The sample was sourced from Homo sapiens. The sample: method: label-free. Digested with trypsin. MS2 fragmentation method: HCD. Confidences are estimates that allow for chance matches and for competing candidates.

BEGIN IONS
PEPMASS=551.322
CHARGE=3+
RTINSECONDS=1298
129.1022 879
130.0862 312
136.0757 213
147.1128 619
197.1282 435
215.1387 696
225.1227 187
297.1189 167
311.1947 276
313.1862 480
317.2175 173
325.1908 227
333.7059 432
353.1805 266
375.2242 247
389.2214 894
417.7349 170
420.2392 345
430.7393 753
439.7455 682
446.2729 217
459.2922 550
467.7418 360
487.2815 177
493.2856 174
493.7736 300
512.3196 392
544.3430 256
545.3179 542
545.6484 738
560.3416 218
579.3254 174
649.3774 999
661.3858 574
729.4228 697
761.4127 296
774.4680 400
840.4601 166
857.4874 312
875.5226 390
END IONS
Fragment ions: 129.10 y1-18; 130.09 y1-17; 147.11 y1; 197.13 internal TI-18; 215.14 internal TI; 313.19 internal PSK; 325.19 b5(2+); 389.22 b6(2+); 430.74 b7-18(2+); 439.75 b7(2+); 459.29 y4; 487.28 b8-18(2+); 493.29 y9-18(2+); 493.77 y9-17(2+); 512.32 b4; 545.32 precursor-18(3+); 545.65 precursor-17(3+); 560.34 y5; 649.38 b5; 661.39 y6; 774.47 y7; 875.52 y8
First choice: LRIEHQTITTPSKK
Confidence in the match: almost certain
Mods: none
Theoretical neutral mass: 1650.9417 Da
Intensity explained: 70%
Bonds covered: 8 of 13
Protein match: Replication factor C subunit 3 (RFC3, P40938)
Protein positions: 67-80
Taxon: Homo sapiens
Order not fixed by the main ion series: L1-E4, P11-K13